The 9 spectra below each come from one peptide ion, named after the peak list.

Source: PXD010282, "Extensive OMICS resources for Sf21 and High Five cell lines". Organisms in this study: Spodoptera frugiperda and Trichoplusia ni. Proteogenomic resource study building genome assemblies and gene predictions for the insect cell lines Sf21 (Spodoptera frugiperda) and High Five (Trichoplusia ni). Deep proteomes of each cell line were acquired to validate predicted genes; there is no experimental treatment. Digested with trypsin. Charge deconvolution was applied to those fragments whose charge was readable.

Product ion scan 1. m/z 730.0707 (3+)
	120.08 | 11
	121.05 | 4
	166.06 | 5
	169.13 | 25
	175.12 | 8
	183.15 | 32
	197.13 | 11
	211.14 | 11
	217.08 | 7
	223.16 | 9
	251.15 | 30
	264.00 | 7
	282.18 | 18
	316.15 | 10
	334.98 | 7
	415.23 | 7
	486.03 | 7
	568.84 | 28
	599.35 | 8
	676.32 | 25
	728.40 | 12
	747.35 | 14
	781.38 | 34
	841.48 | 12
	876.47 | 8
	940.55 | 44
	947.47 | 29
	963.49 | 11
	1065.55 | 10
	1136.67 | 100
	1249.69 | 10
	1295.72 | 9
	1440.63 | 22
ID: LHSIESNLSAPVVLEHLTTK (90%)
Mods: none
Calculated mass: 2187.1899 Da
Precursor neutral mass: 2187.190 Da
Explained peaks: 599.35 is y5 | 728.40 is y6 | 841.48 is y7 | 940.55 is y8 | 1136.67 is y10 | 568.84 is y10 2+ | 251.15 is b2 | 781.38 is b7 | 876.47 is b8-H2O | 963.49 is b9-H2O | 223.16 is a2 | 169.13 is internal-PV-CO | 197.13 is internal-PV | 217.08 is internal-ES

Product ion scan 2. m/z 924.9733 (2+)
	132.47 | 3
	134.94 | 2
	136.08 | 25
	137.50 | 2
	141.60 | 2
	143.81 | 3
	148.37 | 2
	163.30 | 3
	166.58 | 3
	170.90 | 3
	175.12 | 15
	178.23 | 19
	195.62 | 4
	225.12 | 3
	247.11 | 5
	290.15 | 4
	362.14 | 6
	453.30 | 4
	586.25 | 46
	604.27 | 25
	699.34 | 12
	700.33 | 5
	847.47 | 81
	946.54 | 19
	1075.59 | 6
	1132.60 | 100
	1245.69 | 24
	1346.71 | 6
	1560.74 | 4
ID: [Gln->pyro-Glu]-QLDYTIGEVPITFVDR (99%)
Mods: cyclisation to pyroglutamate on the N-terminus
Calculated mass: 1847.9305 Da
Precursor neutral mass: 1847.932 Da
Explained peaks: 175.12 is y1 | 290.15 is y2 | 847.47 is y7 | 946.54 is y8 | 1075.59 is y9 | 1132.60 is y10 | 1245.69 is y11 | 1346.71 is y12 | 225.12 is b2 | 604.27 is b5 | 586.25 is b5-H2O | 699.34 is b6-H2O | 700.33 is b6-NH3 | 136.08 is Y immonium

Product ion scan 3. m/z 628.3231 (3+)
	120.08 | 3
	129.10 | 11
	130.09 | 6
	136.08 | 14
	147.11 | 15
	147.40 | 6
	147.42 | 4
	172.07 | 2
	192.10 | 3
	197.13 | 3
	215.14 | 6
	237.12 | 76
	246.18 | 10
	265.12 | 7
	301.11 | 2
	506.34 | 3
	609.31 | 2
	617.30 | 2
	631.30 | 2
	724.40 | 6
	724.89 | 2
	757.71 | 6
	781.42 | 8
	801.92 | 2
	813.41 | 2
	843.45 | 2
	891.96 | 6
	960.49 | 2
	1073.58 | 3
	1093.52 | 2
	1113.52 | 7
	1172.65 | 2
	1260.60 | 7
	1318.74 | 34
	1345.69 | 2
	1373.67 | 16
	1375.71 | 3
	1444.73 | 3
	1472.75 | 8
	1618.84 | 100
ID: TYGNEPLTTREDFIVK (90%)
Mods: none
Calculated mass: 1881.9472 Da
Precursor neutral mass: 1881.947 Da
Explained peaks: 147.11 is y1 | 246.18 is y2 | 506.34 is y4 | 1318.74 is y11 | 724.40 is y12 2+ | 781.42 is y13 2+ | 1618.84 is y14 | 265.12 is b2 | 129.10 is y1-H2O | 130.09 is y1-NH3 | 237.12 is a2 | 172.07 is internal-GN | 197.13 is internal-LT-H2O | 215.14 is internal-LT | 301.11 is internal-GNE | 120.08 is F immonium | 136.08 is Y immonium

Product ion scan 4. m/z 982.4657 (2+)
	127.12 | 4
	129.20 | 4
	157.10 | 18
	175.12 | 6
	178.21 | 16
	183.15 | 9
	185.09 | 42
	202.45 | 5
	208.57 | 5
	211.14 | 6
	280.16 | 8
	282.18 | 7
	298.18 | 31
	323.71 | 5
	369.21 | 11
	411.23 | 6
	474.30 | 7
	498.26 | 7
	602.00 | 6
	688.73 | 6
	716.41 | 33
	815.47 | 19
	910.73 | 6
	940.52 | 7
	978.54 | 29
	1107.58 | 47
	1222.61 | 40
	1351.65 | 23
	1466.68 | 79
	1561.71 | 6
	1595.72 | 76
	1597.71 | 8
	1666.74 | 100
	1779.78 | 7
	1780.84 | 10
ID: SPLAEDEDEYVNQSVIR (99%)
Mods: none
Calculated mass: 1962.9171 Da
Precursor neutral mass: 1962.917 Da
Explained peaks: 175.12 is y1 | 474.30 is y4 | 716.41 is y6 | 815.47 is y7 | 978.54 is y8 | 1107.58 is y9 | 1222.61 is y10 | 1351.65 is y11 | 1466.68 is y12 | 1595.72 is y13 | 1666.74 is y14 | 185.09 is b2 | 298.18 is b3 | 369.21 is b4 | 498.26 is b5 | 280.16 is b3-H2O | 157.10 is a2 | 282.18 is internal-PLA | 411.23 is internal-PLAE

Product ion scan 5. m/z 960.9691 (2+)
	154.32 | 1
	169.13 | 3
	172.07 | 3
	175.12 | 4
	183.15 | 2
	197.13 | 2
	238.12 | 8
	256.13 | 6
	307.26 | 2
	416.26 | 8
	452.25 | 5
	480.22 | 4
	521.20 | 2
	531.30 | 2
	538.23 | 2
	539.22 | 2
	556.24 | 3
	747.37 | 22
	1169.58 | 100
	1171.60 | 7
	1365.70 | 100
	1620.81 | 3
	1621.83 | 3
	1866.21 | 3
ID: GNEPSAPVPIPDSEDLQR (90%)
Mods: none
Calculated mass: 1919.9225 Da
Precursor neutral mass: 1919.924 Da
Explained peaks: 175.12 is y1 | 416.26 is y3 | 531.30 is y4 | 747.37 is y6 | 1169.58 is y10 | 1365.70 is y12 | 1620.81 is y15 | 172.07 is b2 | 556.24 is b6 | 538.23 is b6-H2O | 169.13 is internal-PV-CO | 197.13 is internal-PV | 238.12 is internal-PSA-H2O | 256.13 is internal-PSA | 452.25 is internal-PSAPV

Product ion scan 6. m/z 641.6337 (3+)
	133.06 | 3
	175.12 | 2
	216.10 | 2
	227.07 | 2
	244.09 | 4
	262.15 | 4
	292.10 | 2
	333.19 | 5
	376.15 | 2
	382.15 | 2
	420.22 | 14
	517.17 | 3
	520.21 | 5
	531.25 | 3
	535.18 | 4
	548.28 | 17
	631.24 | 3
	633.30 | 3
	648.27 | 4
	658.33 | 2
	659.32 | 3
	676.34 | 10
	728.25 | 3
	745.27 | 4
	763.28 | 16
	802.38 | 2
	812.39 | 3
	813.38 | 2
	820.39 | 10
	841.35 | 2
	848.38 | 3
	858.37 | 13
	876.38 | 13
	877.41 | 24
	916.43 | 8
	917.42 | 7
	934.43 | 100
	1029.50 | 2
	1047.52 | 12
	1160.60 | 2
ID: DQGSM[Oxidation]LDLIGGGSQQSASR (99%)
Mods: oxidation on M5
Calculated mass: 1921.8800 Da
Precursor neutral mass: 1921.879 Da
Explained peaks: 175.12 is y1 | 262.15 is y2 | 333.19 is y3 | 420.22 is y4 | 548.28 is y5 | 676.34 is y6 | 820.39 is y8 | 877.41 is y9 | 934.43 is y10 | 1047.52 is y11 | 1160.60 is y12 | 244.09 is b2 | 535.18 is b5 | 648.27 is b6 | 876.38 is b8 | 531.25 is y5-NH3 | 658.33 is y6-H2O | 659.32 is y6-NH3 | 802.38 is y8-H2O | 916.43 is y10-H2O | 917.42 is y10-NH3 | 1029.50 is y11-H2O | 227.07 is b2-NH3 | 517.17 is b5-H2O | 631.24 is b6-NH3 | 858.37 is b8-H2O | 216.10 is a2 | 848.38 is a8 | 292.10 is internal-GSM[Oxidation] | 376.15 is internal-M[Oxidation]LD

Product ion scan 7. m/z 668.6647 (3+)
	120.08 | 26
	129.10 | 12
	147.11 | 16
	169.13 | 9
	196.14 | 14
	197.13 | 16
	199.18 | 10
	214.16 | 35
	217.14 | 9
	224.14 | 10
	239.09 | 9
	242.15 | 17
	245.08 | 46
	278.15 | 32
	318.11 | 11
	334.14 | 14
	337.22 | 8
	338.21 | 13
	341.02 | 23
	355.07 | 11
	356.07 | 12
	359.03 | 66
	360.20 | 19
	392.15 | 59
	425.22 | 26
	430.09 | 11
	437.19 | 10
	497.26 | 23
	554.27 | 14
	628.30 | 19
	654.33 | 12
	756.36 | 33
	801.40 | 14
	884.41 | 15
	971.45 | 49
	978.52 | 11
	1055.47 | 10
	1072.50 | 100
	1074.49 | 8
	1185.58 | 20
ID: QIIMADFITSQQMHGGAR (99%)
Mods: none
Calculated mass: 2002.9717 Da
Precursor neutral mass: 2002.972 Da
Explained peaks: 360.20 is y4 | 497.26 is y5 | 628.30 is y6 | 756.36 is y7 | 884.41 is y8 | 971.45 is y9 | 1072.50 is y10 | 1185.58 is y11 | 242.15 is b2 | 1055.47 is y10-NH3 | 224.14 is b2-H2O | 337.22 is b3-H2O | 338.21 is b3-NH3 | 654.33 is b6-H2O | 801.40 is b7-H2O | 214.16 is a2 | 318.11 is internal-MAD | 334.14 is internal-ADF | 120.08 is F immonium

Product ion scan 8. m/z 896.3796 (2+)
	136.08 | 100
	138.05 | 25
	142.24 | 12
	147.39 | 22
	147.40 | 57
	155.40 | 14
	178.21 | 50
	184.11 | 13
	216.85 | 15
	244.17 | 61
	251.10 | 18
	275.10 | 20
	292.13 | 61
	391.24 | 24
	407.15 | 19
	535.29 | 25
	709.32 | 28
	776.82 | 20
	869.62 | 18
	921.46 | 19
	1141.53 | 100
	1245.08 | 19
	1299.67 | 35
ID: [Acetyl]-SYQDDPSC[Carbamidomethyl]YVGSFPK (90%)
Mods: acetylation on the N-terminus and carbamidomethylation on C8
Calculated mass: 1790.7458 Da
Precursor neutral mass: 1790.745 Da
Explained peaks: 244.17 is y2 | 391.24 is y3 | 535.29 is y5 | 1141.53 is y10 | 275.10 is b2-H2O | 292.13 is internal-YQ | 407.15 is internal-YQD | 136.08 is Y immonium

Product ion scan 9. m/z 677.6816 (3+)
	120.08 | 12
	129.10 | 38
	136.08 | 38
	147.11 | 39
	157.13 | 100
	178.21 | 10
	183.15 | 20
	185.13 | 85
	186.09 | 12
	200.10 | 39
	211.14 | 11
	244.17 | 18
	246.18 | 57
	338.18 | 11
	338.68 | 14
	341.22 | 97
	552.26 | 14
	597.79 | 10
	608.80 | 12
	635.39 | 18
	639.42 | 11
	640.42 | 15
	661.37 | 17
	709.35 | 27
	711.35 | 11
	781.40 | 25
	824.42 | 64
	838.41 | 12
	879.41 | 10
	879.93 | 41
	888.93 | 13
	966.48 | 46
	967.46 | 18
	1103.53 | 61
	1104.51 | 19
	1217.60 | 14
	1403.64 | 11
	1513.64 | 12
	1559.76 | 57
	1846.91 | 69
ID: ALAQSGSSLLHWAYNADVK (90%)
Mods: none
Calculated mass: 2030.0221 Da
Precursor neutral mass: 2030.023 Da
Explained peaks: 147.11 is y1 | 246.18 is y2 | 709.35 is y6 | 966.48 is y8 | 1103.53 is y9 | 552.26 is y9 2+ | 608.80 is y10 2+ | 824.42 is y15 2+ | 1846.91 is y17 | 185.13 is b2 | 129.10 is y1-H2O | 879.93 is y16-NH3 2+ | 157.13 is a2 | 186.09 is internal-NA | 200.10 is internal-AQ | 136.08 is Y immonium